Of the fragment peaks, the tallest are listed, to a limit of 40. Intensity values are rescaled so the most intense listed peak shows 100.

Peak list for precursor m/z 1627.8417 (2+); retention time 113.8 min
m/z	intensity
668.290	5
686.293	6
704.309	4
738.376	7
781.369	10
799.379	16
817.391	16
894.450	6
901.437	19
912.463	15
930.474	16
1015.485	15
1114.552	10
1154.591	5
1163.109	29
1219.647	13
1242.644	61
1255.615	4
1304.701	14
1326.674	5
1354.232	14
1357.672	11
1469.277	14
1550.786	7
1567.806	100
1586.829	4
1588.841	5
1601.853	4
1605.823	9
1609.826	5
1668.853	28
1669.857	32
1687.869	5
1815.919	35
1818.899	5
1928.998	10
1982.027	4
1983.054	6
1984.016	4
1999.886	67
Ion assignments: [(738.376, "y6"), (901.437, "y7 +Y"), (1015.485, "y8 +N"), (1114.552, "y9 +V"), (1242.644, "y10 +K"), (1357.672, "y11 +N[Deamidated]"), (1567.806, "y13 +PI"), (1668.853, "y14 +T"), (1815.919, "y15 +F"), (1928.998, "y16 +I"), (1163.109, "y20^2+"), (1219.647, "y21^2+ +I"), (1304.701, "y23^2+ +GI"), (1354.232, "y24^2+ +V"), (1469.277, "y26^2+ +TE"), (704.309, "b7"), (817.391, "b8 +I"), (930.474, "b9 +I"), (1326.674, "b13"), (1586.829, "b15 +IF"), (1687.869, "b16 +T"), (1550.786, "y13-NH3"), (1982.027, "y17-H2O"), (1154.591, "y20-NH3^2+"), (686.293, "b7-H2O"), (799.379, "b8-H2O"), (912.463, "b9-H2O"), (1669.857, "b16-H2O")]
Proposed peptide: STETEVGIIPIDAIFTPIN[Deamidated]KVNYFVESTR (prob. 99%)
Mods: deamidation on N19 | Theoretical neutral mass: 3253.6758 Da | Matched intensity: 80% | Bond coverage: 16 of 28 | Observed mass: 3253.669 Da | Residues whose order the peaks leave open: S1-E3, T4-E5, P10-A13, P17-I18, F24-R29

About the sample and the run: Protein digestion was performed with trypsin. Setup: LTQ Orbitrap Velos, CID.